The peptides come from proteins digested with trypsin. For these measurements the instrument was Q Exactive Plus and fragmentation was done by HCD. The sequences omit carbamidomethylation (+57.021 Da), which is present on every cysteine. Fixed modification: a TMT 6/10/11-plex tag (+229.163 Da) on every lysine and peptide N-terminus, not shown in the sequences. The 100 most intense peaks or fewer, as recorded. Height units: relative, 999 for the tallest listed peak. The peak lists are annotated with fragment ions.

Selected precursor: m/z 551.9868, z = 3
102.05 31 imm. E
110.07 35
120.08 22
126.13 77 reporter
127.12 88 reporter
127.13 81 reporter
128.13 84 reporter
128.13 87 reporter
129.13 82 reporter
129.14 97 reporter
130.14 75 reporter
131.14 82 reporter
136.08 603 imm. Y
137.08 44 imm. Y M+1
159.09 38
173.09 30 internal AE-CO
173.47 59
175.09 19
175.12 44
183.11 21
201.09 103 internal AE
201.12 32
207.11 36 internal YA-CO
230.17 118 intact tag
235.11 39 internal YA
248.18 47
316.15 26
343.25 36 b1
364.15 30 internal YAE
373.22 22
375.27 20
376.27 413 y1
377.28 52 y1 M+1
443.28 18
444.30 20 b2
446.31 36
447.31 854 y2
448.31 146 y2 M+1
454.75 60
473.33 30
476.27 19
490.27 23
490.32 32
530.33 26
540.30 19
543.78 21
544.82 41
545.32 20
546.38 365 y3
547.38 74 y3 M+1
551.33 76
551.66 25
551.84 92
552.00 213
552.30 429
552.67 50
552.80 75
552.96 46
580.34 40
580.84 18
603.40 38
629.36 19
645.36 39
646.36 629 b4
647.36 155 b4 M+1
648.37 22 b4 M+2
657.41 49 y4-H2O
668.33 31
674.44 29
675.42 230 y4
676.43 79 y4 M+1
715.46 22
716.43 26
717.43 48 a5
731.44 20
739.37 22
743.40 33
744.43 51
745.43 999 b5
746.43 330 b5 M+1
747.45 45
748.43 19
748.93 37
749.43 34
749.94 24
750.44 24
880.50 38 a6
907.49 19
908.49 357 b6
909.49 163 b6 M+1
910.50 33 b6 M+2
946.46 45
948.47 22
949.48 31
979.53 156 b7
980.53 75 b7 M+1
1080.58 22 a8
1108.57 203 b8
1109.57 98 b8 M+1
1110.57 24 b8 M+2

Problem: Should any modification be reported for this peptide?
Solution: No, none.

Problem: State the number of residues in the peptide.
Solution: 11 residues in total.

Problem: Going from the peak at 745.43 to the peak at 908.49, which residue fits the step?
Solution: Between the peaks lies a gap of 163.06, matching tyrosine (Y), for which the residue mass is 163.06.

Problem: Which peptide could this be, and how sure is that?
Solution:
1) LTSDVYAEVAK | 99%

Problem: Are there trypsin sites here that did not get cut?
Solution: The peptide contains none.

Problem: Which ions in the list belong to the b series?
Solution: b1, b2, b4, b5, b6, b7 and b8.

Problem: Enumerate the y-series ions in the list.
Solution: y1, y2, y3 and y4.